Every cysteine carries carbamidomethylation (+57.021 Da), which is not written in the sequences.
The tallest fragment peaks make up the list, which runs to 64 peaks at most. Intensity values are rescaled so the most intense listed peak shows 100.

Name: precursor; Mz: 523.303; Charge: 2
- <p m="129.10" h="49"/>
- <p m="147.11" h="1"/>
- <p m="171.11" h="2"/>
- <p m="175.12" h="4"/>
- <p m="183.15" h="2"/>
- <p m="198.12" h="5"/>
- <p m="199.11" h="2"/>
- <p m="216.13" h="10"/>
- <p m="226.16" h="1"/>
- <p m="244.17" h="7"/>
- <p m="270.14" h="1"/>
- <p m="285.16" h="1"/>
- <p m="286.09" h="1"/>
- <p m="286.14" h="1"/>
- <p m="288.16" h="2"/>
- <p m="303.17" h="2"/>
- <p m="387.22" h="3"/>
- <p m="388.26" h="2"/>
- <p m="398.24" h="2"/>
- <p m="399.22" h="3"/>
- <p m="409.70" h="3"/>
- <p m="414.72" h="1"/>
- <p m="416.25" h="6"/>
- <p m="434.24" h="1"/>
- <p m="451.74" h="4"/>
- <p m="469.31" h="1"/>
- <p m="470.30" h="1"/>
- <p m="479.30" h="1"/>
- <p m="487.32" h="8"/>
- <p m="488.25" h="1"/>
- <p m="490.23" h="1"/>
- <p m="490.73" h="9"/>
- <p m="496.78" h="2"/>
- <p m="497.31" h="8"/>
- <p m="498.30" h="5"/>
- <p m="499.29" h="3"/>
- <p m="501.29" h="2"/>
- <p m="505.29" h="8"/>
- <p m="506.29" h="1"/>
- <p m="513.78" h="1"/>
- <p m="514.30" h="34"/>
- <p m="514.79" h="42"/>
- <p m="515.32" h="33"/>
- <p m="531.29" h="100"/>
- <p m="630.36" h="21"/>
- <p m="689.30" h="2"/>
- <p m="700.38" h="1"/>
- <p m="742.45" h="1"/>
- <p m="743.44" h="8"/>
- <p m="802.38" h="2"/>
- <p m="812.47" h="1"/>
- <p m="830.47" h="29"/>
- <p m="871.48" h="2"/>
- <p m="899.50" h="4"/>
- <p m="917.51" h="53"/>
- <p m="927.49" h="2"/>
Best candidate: KSSLVPSTAR
Confidence in the match: very high
Modifications: none; Calculated monoisotopic mass: 1044.5928 Da; Bond coverage: 7 of 9
Fragment assignments: 175.12 -> y1, 198.12 -> b2-H2O, 199.11 -> b2-NH3, 216.13 -> b2, 270.14 -> int(SSL-H2O), 285.16 -> b3-H2O, 286.14 -> b3-NH3, 288.16 -> int(SSL), 303.17 -> b3, 387.22 -> int(SSLV), 388.26 -> a4, 398.24 -> b4-H2O, 399.22 -> b4-NH3, 416.25 -> b4, 434.24 -> y4, 487.32 -> a5, 497.31 -> b5-H2O, 498.30 -> b5-NH3, 514.30 -> prec-H2O++, 514.79 -> prec-NH3++, 515.32 -> b5, 531.29 -> y5, 630.36 -> y6, 743.44 -> y7, 812.47 -> y8-H2O, 830.47 -> y8, 871.48 -> b9, 899.50 -> y9-H2O, 917.51 -> y9

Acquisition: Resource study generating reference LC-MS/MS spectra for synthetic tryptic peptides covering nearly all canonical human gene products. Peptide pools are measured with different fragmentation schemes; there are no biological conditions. Conditions of this sample: run type: standard. Fragment ions were generated by HCD. Origin: chemical peptide synthesis.